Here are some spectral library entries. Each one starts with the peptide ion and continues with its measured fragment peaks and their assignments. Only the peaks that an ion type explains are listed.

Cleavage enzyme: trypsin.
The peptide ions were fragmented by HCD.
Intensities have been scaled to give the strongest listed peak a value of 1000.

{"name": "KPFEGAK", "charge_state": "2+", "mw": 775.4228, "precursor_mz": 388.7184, "mz": [70.07, 84.05, 84.08, 101.11, 102.06, 120.08, 129.10, 130.09, 147.11, 218.15, 275.17, 324.67, 380.21, 404.21, 551.28, 630.32, 648.34], "h": [96, 29, 1000, 53, 25, 42, 359, 230, 290, 31, 47, 53, 40, 49, 49, 28, 214], "ion": ["imm P", "imm E-H2O", "imm K-NH3", "a1", "imm E", "imm F", "y1-H2O", "y1-NH3", "y1", "y2", "y3", "y6²⁺", "parent-NH3²⁺", "y4", "y5", "b6", "y6"]}
Confidence in the match: 0.99

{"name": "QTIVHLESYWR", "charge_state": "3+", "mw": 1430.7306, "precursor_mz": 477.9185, "mz": [101.07, 102.06, 110.07, 136.08, 159.09, 175.12, 187.14, 212.10, 215.14, 223.16, 237.13, 251.15, 281.16, 325.19, 344.17, 350.22, 361.20, 424.26, 471.91, 495.74, 524.26, 561.32, 562.30, 611.29, 675.38, 722.33, 740.34, 853.42, 990.48], "h": [112, 142, 1000, 282, 249, 252, 116, 110, 92, 115, 201, 121, 169, 116, 92, 111, 158, 218, 79, 351, 109, 76, 96, 377, 74, 79, 405, 397, 100], "ion": ["a1", "imm E", "imm H", "imm Y", "imm W", "y1", "int TI-CO", "b2-H2O", "int TI", "int HL-CO", "int VH", "int HL", "b5-H2O²⁺", "b3-H2O", "y2-NH3", "int IVH", "y2", "b4-H2O", "parent-H2O³⁺", "y7²⁺", "y3", "b5-H2O", "b5-NH3", "y4", "b6-NH3", "y5-H2O", "y5", "y6", "y7"]}
Confidence in the match: 0.99

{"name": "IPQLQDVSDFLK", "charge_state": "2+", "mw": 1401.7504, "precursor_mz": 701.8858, "mz": [101.07, 120.08, 129.10, 130.09, 147.11, 183.15, 198.12, 211.14, 226.12, 242.15, 260.20, 321.19, 339.20, 407.27, 582.29, 587.81, 609.32, 636.83, 645.34, 708.40, 823.42, 934.46, 951.48, 996.50, 1064.56, 1175.60, 1192.62], "h": [382, 1000, 387, 351, 499, 251, 193, 194, 827, 115, 183, 89, 415, 204, 92, 90, 249, 197, 794, 166, 242, 167, 242, 120, 535, 156, 169], "ion": ["imm Q", "imm F", "y1-H2O", "y1-NH3", "y1", "a2", "int PQ-CO", "b2", "int PQ", "int QL", "y2", "b3-H2O", "b3", "y3", "int PQLQD", "y10-H2O²⁺", "y5", "y11-NH3²⁺", "y11²⁺", "y6", "y7", "y8-NH3", "y8", "b9", "y9", "y10-NH3", "y10"]}
Confidence in the match: 0.99

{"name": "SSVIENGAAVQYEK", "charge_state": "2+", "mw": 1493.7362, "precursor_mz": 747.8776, "mz": [129.10, 136.08, 147.11, 175.07, 185.17, 213.16, 215.14, 228.13, 243.13, 256.13, 274.14, 276.15, 387.22, 439.22, 549.27, 550.25, 567.28, 666.35, 737.38, 865.44, 979.48, 1108.52, 1221.61], "h": [93, 161, 122, 152, 154, 102, 128, 99, 148, 1000, 414, 93, 101, 256, 93, 150, 262, 187, 204, 241, 358, 369, 193], "ion": ["y1-H2O", "imm Y", "y1", "b2", "int VI-CO", "int VI", "int IE-CO", "int VQ", "int IE", "b3-H2O", "b3", "y2", "b4", "y3", "y4-H2O", "y4-NH3", "y4", "y5", "y6", "y8", "y9", "y10", "y11"]}
Confidence in the match: 0.99